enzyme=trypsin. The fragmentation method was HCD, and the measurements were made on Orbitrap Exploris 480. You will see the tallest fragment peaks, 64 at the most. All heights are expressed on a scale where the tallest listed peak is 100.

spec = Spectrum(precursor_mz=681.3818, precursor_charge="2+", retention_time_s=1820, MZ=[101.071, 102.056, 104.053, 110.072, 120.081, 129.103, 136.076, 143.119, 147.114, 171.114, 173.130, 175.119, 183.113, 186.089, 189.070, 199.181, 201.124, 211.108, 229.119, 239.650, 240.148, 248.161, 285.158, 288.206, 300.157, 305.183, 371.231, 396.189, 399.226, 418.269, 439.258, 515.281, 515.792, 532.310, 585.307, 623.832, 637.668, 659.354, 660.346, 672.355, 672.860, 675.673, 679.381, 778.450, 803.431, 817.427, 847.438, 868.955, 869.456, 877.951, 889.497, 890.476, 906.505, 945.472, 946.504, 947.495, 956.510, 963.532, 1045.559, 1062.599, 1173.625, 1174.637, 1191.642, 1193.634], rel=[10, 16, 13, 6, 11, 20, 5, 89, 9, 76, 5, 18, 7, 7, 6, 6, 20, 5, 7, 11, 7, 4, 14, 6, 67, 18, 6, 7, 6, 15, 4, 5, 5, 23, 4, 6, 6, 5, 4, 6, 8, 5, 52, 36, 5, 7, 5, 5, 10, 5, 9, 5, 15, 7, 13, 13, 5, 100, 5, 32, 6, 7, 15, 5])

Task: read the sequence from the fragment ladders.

At charge 2+, a precursor m/z of 681.3818 gives a neutral mass of 1360.749 Da.

In the y series, reading runs from the C-terminus and begins at water plus a proton (19.018):
y1 147.114: +128.096 = K
y2 248.161: +101.047 = T
y3 305.183: +57.022 = G
y4 418.269: +113.086 = L/I
y5 532.310: +114.041 = N
y6 679.381: +147.071 = F
y7 778.450: +99.069 = V
y8 906.505: +128.055 = Q
y9 963.532: +57.027 = G
y10 1062.599: +99.067 = V
y11 1191.642: +129.043 = E
Intact peptide (MH+) less the final y ion: 170.11 = a gap consistent with A + V, or G + L/I

b series, N-terminal end first, starting from the mass of a proton (1.007):
b2 171.114: +170.107 = a gap consistent with A + V, or G + L/I
b3 300.157: +129.043 = E
b4 399.226: +99.069 = V

Reading, N- to C-terminus: [170.107 Da]EVGQVFNLGTK (unresolved stretches are given as masses). Any L could be I.

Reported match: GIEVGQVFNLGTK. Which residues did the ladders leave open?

170.107 Da is GI, whose residues add up to 170.106.
The whole peptide comes to 1360.735 Da, against 1360.749 measured.

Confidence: confident, 99%
Matched peaks:
  963.532 y9
  143.119 a2
  171.114 b2
  300.157 b3
  679.381 y6
  778.450 y7
  1062.599 y10
  532.310 y5
  201.124 int(EV-CO)
  129.103 y1-H2O
  305.183 y3
  102.056 Imm-E
  1191.642 y11
  418.269 y4
  906.505 y8
  285.158 int(VGQ)
  946.504 y9-NH3
  120.081 Imm-F
  101.071 Imm-Q
  147.114 y1
  672.860 precursor-NH3²⁺
  229.119 int(EV)
  186.089 int(GQ)
  1174.637 y11-H2O M+1
  371.231 a4
  399.226 b4
  1173.625 y11-H2O
  211.108 int(EV-H2O)
  515.281 y5-NH3
  248.161 y2